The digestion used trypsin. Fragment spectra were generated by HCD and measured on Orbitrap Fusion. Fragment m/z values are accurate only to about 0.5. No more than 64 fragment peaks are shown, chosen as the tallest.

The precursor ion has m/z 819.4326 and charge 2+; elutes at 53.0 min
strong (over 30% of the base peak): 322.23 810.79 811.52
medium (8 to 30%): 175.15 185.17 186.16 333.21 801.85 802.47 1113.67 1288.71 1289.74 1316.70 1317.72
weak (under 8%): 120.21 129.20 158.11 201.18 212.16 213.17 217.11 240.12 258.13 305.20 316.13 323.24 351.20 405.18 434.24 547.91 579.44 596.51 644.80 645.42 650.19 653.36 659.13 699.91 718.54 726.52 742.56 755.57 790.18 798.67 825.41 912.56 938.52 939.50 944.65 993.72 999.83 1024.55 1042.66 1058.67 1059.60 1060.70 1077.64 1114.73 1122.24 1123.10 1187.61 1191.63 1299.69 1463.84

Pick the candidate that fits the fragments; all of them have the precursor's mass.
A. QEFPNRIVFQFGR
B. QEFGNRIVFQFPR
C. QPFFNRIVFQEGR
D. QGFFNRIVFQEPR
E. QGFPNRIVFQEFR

Option: E; peptide: QGFPNRIVFQEFR.

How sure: 99%
Peak annotations: 120.21 (Imm-F), 175.15 (y1), 186.16 (b2), 316.13 (b3-NH3), 322.23 (y2), 333.21 (b3), 434.24 (y3-NH3), 547.91 (y8(2+)), 579.44 (y4), 653.36 (y10(2+)), 726.52 (y5), 755.57 (y12(2+)), 810.79 (parent-H2O(2+)), 825.41 (y6), 912.56 (b8), 938.52 (y7), 939.50 (y7 13C), 1042.66 (b9-NH3), 1059.60 (b9), 1060.70 (b9 13C), 1077.64 (y8-NH3), 1187.61 (b10), 1191.63 (y9-NH3), 1288.71 (y10-NH3 or a11), 1299.69 (b11-NH3), 1316.70 (b11), 1317.72 (b11 13C), 1463.84 (b12)